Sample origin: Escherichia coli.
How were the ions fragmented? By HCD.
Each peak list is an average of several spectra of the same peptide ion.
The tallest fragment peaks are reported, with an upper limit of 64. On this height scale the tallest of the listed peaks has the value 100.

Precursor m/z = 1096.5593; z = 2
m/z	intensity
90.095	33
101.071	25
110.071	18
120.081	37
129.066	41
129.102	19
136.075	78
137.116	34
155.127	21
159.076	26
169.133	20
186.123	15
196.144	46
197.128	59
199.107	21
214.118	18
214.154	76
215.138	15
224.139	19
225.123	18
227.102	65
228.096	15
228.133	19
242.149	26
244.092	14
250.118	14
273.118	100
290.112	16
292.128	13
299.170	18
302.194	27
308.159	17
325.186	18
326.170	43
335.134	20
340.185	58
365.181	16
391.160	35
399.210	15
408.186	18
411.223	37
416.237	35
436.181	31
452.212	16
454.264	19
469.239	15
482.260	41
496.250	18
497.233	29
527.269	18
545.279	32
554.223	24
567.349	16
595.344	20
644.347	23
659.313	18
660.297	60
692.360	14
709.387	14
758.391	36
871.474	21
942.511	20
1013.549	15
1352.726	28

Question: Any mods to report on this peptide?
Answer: Yes, the following: a heavy SILAC label on K19.

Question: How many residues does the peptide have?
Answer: Number of residues: 19.

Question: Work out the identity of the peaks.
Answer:
155.13: y1 +K(+8)
302.19: y2 +F
416.24: y3 +N
545.28: y4 +E
644.35: y5 +V
758.39: y6 +N
871.47: y7 +L
942.51: y8 +A
1013.55: y9 +A
1352.73: y12 +PEL
242.15: b2 +QI
137.12: y1-18
399.21: y3-17
527.27: y4-18
224.14: b2-18
225.12: b2-17
325.19: b3-18
326.17: b3-17
496.25: b5-18
497.23: b5-17
659.31: b6-18
660.30: b6-17
101.07: a1
214.15: a2
159.08: int TG
186.12: int NV-28
197.13: int IT-18
199.11: int PE-28
214.12: int NV
215.14: int IT
227.10: int PE
228.13: int LN
244.09: int EN
273.12: int TGN
299.17: int ALN
335.13: int GNY
340.19: int PEL
391.16: int ENF
411.22: int PELA
436.18: int TGNY
482.26: int PELAA
595.34: int PELAAL
120.08: immonium F
136.08: immonium Y

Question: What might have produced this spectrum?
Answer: QITGNYYPELAALNVENFK(+8) [secure]

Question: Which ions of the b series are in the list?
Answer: b2.

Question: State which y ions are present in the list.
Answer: y1, y2, y3, y4, y5, y6, y7, y8, y9 and y12.